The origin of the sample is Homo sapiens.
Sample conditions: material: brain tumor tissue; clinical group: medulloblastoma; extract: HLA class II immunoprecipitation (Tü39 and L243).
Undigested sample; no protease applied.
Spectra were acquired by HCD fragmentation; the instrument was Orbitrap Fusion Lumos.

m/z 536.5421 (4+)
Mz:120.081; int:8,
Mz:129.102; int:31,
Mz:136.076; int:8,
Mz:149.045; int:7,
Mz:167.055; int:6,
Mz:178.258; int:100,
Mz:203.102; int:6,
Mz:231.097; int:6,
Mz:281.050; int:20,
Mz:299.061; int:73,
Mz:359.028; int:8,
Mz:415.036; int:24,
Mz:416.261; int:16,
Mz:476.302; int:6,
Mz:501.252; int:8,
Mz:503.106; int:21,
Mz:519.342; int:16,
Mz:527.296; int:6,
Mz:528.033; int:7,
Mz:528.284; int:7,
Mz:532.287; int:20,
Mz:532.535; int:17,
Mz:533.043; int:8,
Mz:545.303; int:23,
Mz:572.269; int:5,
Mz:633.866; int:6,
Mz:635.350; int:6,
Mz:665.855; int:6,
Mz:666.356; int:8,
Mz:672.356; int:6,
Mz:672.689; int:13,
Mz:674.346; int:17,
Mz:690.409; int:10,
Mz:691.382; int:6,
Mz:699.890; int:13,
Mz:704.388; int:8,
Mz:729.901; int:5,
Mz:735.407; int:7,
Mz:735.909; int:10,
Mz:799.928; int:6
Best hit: KNAEELKARISASAEELRQ
Est. probability: 99%
Modifications: none | Chemical formula: C89H155N29O32 | Theoretical neutral mass: 2142.1393 Da | Mass error: +0.0 ppm | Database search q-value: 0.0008 | From protein: Apolipoprotein A-IV (APOA4, P06727) | Location: 247-265 | Precursor neutral mass: 2142.139 Da
Labelled peaks:
- 416.261: y3
- 527.296: y4-H2O
- 532.287: precursor-NH3++++
- 532.535: precursor-NH3++++ 13C
- 545.303: y4
- 572.269: b5
- 665.855: y12++
- 666.356: y12++ 13C
- 672.356: y18+++
- 672.689: y18+++ 13C
- 674.346: y5
- 691.382: b13-NH3++
- 699.890: b13++
- 729.901: y13++
- 735.407: b14++
- 735.909: b14++ 13C
- 799.928: b15++